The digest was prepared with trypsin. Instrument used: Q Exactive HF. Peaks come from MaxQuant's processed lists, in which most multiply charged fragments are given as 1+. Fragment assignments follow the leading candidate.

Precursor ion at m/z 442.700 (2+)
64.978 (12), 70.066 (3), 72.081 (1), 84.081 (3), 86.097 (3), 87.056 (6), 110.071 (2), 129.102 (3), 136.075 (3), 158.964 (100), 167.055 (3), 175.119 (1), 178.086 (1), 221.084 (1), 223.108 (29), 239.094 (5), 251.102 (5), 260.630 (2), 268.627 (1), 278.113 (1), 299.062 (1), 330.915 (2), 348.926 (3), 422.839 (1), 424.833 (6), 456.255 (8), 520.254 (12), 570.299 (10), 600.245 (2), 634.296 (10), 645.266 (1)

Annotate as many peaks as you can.
immonium P = 70.066, immonium N = 87.056, immonium Y = 136.075, y1 = 175.119, a2 = 223.108, b2 = 251.102, y4^2+ = 260.630, y4-CH4SO = 456.255, y4 = 520.254, y5-CH4SO = 570.299, y5 = 634.296

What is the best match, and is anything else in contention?
1. SYNPM[Oxidation]TR, probability 98%

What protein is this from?
tRNA (guanine(46)-N(7))-methyltransferase (NVIE_015460, A0A060HKM2), residues 103 to 109.